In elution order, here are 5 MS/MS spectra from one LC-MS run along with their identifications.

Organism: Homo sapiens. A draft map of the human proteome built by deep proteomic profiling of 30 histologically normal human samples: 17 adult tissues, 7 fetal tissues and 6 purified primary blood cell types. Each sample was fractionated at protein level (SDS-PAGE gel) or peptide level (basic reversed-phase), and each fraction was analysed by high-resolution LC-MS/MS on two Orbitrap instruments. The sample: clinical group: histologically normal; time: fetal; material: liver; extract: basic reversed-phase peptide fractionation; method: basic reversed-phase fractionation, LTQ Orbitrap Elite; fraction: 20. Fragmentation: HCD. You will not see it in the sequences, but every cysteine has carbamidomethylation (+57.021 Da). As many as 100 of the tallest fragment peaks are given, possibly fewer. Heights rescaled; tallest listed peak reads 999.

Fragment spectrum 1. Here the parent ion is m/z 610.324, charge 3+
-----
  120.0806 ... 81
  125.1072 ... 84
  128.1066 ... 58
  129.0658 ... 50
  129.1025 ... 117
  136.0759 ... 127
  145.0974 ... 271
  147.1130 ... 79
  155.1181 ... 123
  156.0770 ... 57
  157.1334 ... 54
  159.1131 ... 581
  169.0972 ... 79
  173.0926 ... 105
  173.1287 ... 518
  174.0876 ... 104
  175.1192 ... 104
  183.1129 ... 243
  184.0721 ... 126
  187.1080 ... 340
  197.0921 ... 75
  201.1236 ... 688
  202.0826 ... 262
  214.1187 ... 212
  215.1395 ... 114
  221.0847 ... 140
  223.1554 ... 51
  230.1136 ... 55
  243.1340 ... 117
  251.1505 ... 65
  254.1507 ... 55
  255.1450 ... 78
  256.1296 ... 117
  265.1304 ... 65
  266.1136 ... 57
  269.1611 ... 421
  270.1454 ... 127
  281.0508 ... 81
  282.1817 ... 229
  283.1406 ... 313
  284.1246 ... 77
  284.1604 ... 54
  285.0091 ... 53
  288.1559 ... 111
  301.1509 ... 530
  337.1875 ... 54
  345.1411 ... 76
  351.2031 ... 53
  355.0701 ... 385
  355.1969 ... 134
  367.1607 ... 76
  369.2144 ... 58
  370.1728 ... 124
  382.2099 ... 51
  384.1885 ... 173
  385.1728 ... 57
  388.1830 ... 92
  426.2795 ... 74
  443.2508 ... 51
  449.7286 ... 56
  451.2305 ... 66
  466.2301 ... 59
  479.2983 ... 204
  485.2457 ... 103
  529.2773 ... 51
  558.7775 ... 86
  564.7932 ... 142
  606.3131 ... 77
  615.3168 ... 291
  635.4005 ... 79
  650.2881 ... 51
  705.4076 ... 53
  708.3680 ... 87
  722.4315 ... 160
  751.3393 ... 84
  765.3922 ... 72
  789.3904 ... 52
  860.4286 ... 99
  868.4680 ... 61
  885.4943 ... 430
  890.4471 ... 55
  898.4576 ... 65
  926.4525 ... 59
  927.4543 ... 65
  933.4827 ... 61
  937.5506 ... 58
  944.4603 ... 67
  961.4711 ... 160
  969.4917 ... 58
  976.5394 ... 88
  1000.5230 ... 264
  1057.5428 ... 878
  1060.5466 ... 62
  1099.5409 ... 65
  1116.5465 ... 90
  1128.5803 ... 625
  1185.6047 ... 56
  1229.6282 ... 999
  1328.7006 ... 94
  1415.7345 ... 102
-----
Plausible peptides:
#1 LSVNSVTAGDYSRPLHI | confident, 99%
Calculated mass: 1827.9479 Da
Organism: Homo sapiens
Precursor neutral mass: 1827.950 Da
Matched peaks: {"int AG": 129.0658, "imm Y": 136.0759, "int TA-CO": 145.0974, "int SV-CO": 159.1131, "int SV-H2O": 169.0972, "int TA": 173.0926, "a(2)": 173.1287, "int NS-CO": 174.0876, "b(2)-H2O": 183.1129, "int NS-H2O": 184.0721, "int SV": 187.1080, "b(2)": 201.1236, "int NS": 202.0826, "int VN": 214.1187, "int TAG": 230.1136, "y(2)-H2O": 251.1505, "y(2)": 269.1611, "int SVT-H2O": 270.1454, "b(3)-H2O": 282.1817, "int SVN-H2O": 283.1406, "int SVT": 288.1559, "int SVN": 301.1509, "int TAGD": 345.1411, "int SVNS": 388.1830, "y(7)++": 443.2508, "y(4)": 479.2983, "y(9)++": 529.2773, "y(10)++": 564.7932, "y(11)-H2O++": 606.3131, "y(11)++": 615.3168, "y(5)": 635.4005, "y(6)-NH3": 705.4076, "y(13)++": 708.3680, "y(6)": 722.4315, "y(14)++": 765.3922, "y(7)-NH3": 868.4680, "y(7)": 885.4943, "b(10)-H2O": 926.4525, "b(10)-H2O iso1": 927.4543, "b(10)": 944.4603, "y(8)": 1000.5230, "y(9)": 1057.5428, "y(10)": 1128.5803, "y(11)": 1229.6282, "y(12)": 1328.7006, "y(13)": 1415.7345}

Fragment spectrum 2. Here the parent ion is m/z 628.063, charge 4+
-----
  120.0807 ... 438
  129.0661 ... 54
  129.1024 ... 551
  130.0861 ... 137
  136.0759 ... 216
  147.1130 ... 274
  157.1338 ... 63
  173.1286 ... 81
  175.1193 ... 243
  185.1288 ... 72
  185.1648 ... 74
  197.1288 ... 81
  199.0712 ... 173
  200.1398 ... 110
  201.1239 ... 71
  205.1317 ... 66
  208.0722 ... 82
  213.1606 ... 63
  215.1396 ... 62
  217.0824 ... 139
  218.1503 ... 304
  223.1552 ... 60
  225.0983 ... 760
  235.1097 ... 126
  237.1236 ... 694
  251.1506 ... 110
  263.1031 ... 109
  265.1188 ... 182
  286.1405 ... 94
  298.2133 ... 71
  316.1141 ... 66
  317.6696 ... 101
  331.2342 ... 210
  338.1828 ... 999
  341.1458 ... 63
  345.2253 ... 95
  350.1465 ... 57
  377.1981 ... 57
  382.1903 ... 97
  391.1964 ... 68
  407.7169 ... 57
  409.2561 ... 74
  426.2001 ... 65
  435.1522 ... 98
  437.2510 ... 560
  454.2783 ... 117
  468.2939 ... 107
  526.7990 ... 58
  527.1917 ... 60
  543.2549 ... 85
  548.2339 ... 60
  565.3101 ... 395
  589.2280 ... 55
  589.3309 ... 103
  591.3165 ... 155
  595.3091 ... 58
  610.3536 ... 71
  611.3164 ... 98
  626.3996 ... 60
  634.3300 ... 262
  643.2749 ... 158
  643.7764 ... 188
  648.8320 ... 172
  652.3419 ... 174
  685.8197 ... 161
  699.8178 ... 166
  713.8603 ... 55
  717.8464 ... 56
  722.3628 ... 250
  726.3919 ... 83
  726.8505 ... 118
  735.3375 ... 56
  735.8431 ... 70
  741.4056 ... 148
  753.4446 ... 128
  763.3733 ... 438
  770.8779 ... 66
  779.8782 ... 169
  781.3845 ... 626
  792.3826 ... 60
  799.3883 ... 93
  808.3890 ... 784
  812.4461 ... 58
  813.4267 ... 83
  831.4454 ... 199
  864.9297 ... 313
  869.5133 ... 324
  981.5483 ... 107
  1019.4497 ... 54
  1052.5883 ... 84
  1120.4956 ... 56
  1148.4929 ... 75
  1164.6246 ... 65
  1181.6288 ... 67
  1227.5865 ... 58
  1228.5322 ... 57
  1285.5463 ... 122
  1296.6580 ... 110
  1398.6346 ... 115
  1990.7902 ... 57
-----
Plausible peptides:
#1 SHIVQSEIGDFDEALDREHLAK | confident, 99%
Calculated mass: 2508.2245 Da
Organism: Homo sapiens
Precursor neutral mass: 2508.223 Da
Matched peaks: {"imm F": 120.0807, "y(1)-H2O": 129.1024, "y(1)-NH3": 130.0861, "y(1)": 147.1130, "int AL-CO": 157.1338, "int AL": 185.1288, "int IV-CO": 185.1648, "int SE-H2O": 199.0712, "y(2)-H2O": 200.1398, "y(2)-NH3": 201.1239, "int IV": 213.1606, "int SE": 217.0824, "y(2)": 218.1503, "int HI-CO": 223.1552, "b(2)": 225.0983, "int DF-CO": 235.1097, "int HI": 251.1506, "int DF": 263.1031, "int IGD": 286.1405, "int DEA": 316.1141, "b(6)-H2O++": 317.6696, "y(3)": 331.2342, "b(3)": 338.1828, "b(7)-H2O++": 382.1903, "b(7)++": 391.1964, "a(4)": 409.2561, "int GDFD": 435.1522, "b(4)": 437.2510, "y(4)": 468.2939, "y(9)++": 526.7990, "b(5)": 565.3101, "y(10)++": 591.3165, "b(6)-H2O": 634.3300, "y(11)++": 648.8320, "b(6)": 652.3419, "y(12)++": 722.3628, "y(6)": 753.4446, "b(7)-H2O": 763.3733, "y(13)-H2O++": 770.8779, "y(13)++": 779.8782, "b(7)": 781.3845, "y(14)-H2O++": 799.3883, "y(14)++": 808.3890, "y(15)++": 864.9297, "y(8)": 981.5483, "y(9)": 1052.5883, "y(10)": 1181.6288, "y(11)": 1296.6580}

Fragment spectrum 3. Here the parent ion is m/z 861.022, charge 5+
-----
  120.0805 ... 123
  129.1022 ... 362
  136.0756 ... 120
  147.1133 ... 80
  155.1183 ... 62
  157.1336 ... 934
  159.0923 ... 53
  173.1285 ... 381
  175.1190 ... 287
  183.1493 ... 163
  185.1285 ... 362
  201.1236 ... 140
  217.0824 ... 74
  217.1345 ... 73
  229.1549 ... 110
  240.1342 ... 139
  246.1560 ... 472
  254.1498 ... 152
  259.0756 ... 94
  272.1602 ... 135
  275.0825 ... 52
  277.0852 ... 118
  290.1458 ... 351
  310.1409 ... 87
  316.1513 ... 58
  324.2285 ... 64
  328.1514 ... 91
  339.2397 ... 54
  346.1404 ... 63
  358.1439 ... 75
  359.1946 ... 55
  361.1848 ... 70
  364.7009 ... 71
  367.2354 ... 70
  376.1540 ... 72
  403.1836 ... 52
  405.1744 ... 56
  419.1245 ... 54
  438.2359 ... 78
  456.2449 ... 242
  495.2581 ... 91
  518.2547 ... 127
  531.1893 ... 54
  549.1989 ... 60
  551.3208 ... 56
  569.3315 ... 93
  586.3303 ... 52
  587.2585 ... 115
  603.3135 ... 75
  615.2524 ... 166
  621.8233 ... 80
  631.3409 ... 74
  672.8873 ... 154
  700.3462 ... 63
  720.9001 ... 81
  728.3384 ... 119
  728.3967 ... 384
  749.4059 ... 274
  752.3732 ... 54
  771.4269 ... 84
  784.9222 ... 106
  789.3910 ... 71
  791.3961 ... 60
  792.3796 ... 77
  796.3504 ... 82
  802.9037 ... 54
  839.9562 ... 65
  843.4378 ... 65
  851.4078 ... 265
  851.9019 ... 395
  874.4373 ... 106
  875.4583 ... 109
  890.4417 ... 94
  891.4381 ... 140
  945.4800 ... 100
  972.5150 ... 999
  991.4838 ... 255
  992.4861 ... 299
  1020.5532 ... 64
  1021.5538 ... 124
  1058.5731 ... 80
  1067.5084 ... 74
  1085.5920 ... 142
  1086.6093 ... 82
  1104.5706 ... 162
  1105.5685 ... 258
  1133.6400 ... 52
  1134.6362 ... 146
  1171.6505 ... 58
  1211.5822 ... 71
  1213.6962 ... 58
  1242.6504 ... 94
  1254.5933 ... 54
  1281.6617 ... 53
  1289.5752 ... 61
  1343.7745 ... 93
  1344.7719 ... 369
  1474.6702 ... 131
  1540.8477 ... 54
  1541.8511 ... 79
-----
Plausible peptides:
#1 ALSIDSVEDHLAWSKDINAYNCEEPTEKLPFPIIDDR | fairly confident, 90%
Calculated mass: 4300.0634 Da
Organism: Homo sapiens
Precursor neutral mass: 4300.074 Da
Matched peaks: {"imm F": 120.0805, "imm Y": 136.0756, "a(2)": 157.1336, "imm W": 159.0923, "y(1)": 175.1190, "b(2)": 185.1285, "b(3)-H2O": 254.1498, "b(3)": 272.1602, "y(2)": 290.1458, "int EPT-H2O": 310.1409, "int SID": 316.1513, "int PII": 324.2285, "int EPT": 328.1514, "int KLP": 339.2397, "int TEK": 359.1946, "y(6)++": 364.7009, "b(4)-H2O": 367.2354, "int SIDS": 403.1836, "y(3)": 405.1744, "int CEE": 419.1245, "y(7)++": 438.2359, "int PTEK": 456.2449, "y(4)": 518.2547, "int PTEKL": 569.3315, "y(5)": 631.3409, "y(6)": 728.3967, "y(7)": 875.4583, "y(8)": 972.5150, "b(10)": 1067.5084, "y(9)": 1085.5920, "y(10)": 1213.6962, "y(13)": 1540.8477, "y(13) iso1": 1541.8511}

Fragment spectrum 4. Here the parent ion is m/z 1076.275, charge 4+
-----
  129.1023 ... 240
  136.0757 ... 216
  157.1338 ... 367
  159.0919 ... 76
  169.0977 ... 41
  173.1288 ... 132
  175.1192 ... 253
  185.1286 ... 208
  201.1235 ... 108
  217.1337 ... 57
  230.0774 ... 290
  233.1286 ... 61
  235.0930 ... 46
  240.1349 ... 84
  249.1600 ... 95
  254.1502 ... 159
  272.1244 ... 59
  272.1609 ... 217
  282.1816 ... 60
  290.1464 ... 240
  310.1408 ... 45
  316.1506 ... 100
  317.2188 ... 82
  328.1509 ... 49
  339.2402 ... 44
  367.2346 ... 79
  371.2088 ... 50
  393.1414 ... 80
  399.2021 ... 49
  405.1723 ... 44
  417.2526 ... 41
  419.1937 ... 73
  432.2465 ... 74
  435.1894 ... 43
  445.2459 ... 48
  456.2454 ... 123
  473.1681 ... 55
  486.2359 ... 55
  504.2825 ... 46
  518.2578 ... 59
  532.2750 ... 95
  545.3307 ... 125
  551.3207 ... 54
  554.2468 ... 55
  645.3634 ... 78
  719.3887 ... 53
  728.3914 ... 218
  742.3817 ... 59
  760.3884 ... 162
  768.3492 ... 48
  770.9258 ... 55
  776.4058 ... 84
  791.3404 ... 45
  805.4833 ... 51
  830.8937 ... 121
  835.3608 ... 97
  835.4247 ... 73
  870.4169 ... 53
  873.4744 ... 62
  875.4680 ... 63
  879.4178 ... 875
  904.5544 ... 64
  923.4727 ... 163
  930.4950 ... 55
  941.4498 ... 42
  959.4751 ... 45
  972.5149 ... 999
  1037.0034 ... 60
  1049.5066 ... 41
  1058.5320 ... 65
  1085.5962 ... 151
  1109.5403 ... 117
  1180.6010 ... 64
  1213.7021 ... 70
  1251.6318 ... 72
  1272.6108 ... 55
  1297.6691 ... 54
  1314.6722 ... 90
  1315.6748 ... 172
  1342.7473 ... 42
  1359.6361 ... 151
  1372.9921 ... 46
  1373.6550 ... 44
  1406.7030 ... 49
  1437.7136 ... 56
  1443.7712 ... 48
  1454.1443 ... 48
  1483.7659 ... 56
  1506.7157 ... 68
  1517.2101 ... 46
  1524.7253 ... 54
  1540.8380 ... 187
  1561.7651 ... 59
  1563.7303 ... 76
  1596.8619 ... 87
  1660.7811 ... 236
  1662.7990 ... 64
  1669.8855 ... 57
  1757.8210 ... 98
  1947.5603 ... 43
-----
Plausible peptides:
#1 ALSIDSVEDHLAWSKDINAYNCEEPTEKLPFPIIDDR as its M+1 isotope | fairly confident, 90%
Calculated mass: 4300.0634 Da
Organism: Homo sapiens
Precursor neutral mass: 4301.071 Da (M+1 peak)
Matched peaks: {"imm Y": 136.0757, "a(2)": 157.1338, "imm W": 159.0919, "int LS-CO": 173.1288, "y(1)": 175.1192, "b(2)": 185.1286, "int LS": 201.1235, "b(3)-H2O": 254.1502, "b(3)": 272.1609, "y(2)": 290.1464, "int EPT-H2O": 310.1408, "int SID": 316.1506, "int EPT": 328.1509, "int KLP": 339.2402, "b(4)-H2O": 367.2346, "int LAW": 371.2088, "y(3)": 405.1723, "int PTEK": 456.2454, "y(4)": 518.2578, "y(6)": 728.3914, "y(13)++": 770.9258, "y(7)": 875.4680, "y(8)": 972.5149, "y(17)++": 1037.0034, "b(10)-H2O": 1049.5066, "y(9)": 1085.5962, "y(18)-H2O++": 1109.5403, "b(11)": 1180.6010, "y(10)": 1213.7021, "b(12)": 1251.6318, "y(11)": 1342.7473, "y(35)+++": 1372.9921, "b(13)": 1437.7136, "y(12)": 1443.7712, "b(14)-H2O": 1506.7157, "y(25)-NH3++": 1517.2101, "b(14)": 1524.7253, "y(13)": 1540.8380, "y(14)": 1669.8855}

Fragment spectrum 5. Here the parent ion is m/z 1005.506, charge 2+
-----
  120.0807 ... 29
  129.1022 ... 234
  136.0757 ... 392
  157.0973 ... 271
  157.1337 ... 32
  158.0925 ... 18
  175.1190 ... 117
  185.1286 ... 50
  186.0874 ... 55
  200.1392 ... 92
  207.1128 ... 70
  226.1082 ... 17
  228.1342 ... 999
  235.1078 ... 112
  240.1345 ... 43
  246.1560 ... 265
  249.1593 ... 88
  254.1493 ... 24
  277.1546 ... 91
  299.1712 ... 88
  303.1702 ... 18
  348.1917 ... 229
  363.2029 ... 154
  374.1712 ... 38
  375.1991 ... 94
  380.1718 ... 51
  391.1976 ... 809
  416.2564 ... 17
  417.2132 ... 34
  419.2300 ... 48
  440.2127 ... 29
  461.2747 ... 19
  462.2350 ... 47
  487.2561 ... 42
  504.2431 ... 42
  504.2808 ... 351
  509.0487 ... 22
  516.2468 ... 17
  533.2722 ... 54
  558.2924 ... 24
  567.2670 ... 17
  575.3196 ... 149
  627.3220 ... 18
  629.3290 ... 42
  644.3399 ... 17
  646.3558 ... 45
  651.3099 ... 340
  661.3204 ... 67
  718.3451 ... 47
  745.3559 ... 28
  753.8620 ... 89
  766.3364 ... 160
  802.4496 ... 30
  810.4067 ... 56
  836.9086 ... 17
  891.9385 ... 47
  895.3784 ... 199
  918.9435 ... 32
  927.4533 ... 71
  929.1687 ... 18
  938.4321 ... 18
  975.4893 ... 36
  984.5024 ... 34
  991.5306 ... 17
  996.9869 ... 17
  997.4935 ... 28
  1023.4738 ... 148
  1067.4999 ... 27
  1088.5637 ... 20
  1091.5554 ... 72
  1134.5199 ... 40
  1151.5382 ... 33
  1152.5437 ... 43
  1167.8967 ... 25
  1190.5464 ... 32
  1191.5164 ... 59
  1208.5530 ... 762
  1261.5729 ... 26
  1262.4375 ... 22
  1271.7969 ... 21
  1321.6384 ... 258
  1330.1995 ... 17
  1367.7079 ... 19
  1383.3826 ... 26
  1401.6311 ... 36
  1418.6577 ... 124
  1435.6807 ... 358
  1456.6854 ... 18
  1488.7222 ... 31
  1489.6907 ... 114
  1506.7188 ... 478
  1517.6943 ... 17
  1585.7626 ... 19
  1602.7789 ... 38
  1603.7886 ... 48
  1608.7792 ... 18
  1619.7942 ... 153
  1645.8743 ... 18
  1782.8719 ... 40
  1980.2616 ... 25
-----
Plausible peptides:
#1 (+43.01)-IAYLANIGQKEDFEEAR | fairly confident, 90%
Calculated mass: 2008.9854 Da
Organism: Homo sapiens
Precursor neutral mass: 2008.997 Da
Matched peaks: {"imm F": 120.0807, "a(1)": 129.1022, "imm Y": 136.0757, "b(1)": 157.0973, "int LA-CO": 157.1337, "y(1)-NH3": 158.0925, "y(1)": 175.1190, "int LA": 185.1286, "int AN": 186.0874, "a(2)": 200.1392, "int AY-CO": 207.1128, "b(2)": 228.1342, "int AY": 235.1078, "y(2)": 246.1560, "int YL-CO": 249.1593, "int YL": 277.1546, "int LAN": 299.1712, "int AYL": 348.1917, "a(3)": 363.2029, "y(3)": 375.1991, "b(3)": 391.1976, "int AYLA": 419.2300, "int YLAN": 462.2350, "y(4)": 504.2431, "b(4)": 504.2808, "y(9)-H2O++": 567.2670, "b(5)": 575.3196, "y(5)": 651.3099, "y(11)++": 661.3204, "y(12)++": 718.3451, "y(13)++": 753.8620, "y(6)": 766.3364, "b(7)": 802.4496, "y(14)++": 810.4067, "y(15)++": 891.9385, "y(7)": 895.3784, "y(16)-NH3++": 918.9435, "y(16)++": 927.4533, "p-NH3++": 996.9869, "p-NH3++ iso1": 997.4935, "y(8)": 1023.4738, "y(9)": 1151.5382, "y(9) iso1": 1152.5437, "y(10)-H2O": 1190.5464, "y(10)": 1208.5530, "y(11)": 1321.6384, "y(12)-NH3": 1418.6577, "y(12)": 1435.6807, "y(13)-NH3": 1489.6907, "y(13)": 1506.7188, "y(14)-NH3": 1602.7789, "y(14)-NH3 iso1": 1603.7886, "y(14)": 1619.7942, "y(15)": 1782.8719}